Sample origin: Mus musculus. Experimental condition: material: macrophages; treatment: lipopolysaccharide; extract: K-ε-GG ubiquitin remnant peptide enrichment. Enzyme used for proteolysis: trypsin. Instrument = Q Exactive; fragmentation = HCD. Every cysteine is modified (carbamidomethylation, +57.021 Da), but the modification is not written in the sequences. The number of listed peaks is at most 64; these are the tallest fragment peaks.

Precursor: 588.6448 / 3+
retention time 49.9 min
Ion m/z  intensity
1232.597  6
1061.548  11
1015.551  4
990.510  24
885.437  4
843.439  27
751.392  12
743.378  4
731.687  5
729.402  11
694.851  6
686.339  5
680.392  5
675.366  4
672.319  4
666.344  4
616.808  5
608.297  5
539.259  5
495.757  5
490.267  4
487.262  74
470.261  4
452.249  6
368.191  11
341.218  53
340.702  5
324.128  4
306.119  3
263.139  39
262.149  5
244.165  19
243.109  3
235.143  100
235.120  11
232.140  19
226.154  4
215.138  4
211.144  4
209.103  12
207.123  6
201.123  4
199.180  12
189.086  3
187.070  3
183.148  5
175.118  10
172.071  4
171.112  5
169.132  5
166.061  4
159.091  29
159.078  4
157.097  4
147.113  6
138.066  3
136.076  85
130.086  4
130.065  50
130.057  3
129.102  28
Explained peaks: [(175.118, "y1"), (262.149, "y2"), (487.262, "y4"), (729.402, "y5"), (843.439, "y6"), (990.510, "y7"), (495.757, "y7^2"), (1061.548, "y8"), (1232.597, "y10"), (616.808, "y10^2"), (666.344, "y11^2"), (694.851, "y12^2"), (751.392, "y13^2"), (263.139, "b2"), (608.297, "y10-17^2"), (686.339, "b7-17"), (743.378, "b13-17^2"), (235.143, "a2"), (129.102, "int. GV-28"), (157.097, "int. GV"), (171.112, "int. IG"), (172.071, "int. GN"), (243.109, "int. GNA"), (136.076, "imm. Y")]
Candidate peptides: {"YVIGVGNAFNK[+114.0429]PQSR": "99%"}
Modified residues: a diglycine remnant of ubiquitin on K11; Elemental formula: C78H122N24O23; Theoretical neutral mass: 1762.9115 Da; Mass error: +0.6 ppm; Intensity explained: 59%; Cleavages seen: 11 of 14